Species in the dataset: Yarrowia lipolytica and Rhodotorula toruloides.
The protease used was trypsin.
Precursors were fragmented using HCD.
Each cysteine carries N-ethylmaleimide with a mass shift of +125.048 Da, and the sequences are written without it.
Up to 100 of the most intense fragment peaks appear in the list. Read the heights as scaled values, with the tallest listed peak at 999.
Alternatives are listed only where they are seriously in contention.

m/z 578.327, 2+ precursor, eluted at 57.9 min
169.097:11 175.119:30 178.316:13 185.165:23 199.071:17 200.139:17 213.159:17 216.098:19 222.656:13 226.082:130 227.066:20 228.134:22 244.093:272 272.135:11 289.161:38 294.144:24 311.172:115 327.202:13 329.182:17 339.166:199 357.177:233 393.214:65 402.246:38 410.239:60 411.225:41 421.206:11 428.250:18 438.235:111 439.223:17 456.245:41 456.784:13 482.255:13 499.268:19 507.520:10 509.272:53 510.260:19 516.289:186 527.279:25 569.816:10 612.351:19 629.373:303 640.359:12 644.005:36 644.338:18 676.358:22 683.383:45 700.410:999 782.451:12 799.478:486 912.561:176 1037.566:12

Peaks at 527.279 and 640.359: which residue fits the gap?
Subtraction gives 113.080, which matches the residue mass of leucine or isoleucine (L/I) (113.084).

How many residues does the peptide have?
10 amino acid residues.

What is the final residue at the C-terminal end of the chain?
Arginine (R).

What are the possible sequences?
ENLVALNLNR [0.99]

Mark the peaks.
175.12 y1, 185.17 internal LV-CO, 200.14 internal NL-CO, 213.16 internal LV, 216.10 a2, 226.08 b2-H2O, 227.07 b2-NH3, 228.13 internal NL, 244.09 b2, 272.14 y2-NH3, 289.16 y2, 327.20 internal NLV, 329.18 a3, 339.17 b3-H2O, 357.18 b3, 402.25 y3, 428.25 a4, 438.24 b4-H2O, 439.22 b4-NH3, 456.25 b4, 456.78 y8²⁺, 509.27 b5-H2O, 510.26 b5-NH3, 516.29 y4, 527.28 b5, 569.82 p-NH3²⁺, 612.35 y5-NH3, 629.37 y5, 640.36 b6, 683.38 y6-NH3, 700.41 y6, 782.45 y7-NH3, 799.48 y7, 912.56 y8

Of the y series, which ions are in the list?
y1, y2, y3, y4, y5, y6, y7 and y8.

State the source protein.
Ribosomal protein L18e/L15P (AAT19DRAFT_8950, A0A2T0AIR1, Rhodotorula toruloides), residues 138 to 147 (shared; other genes: 1).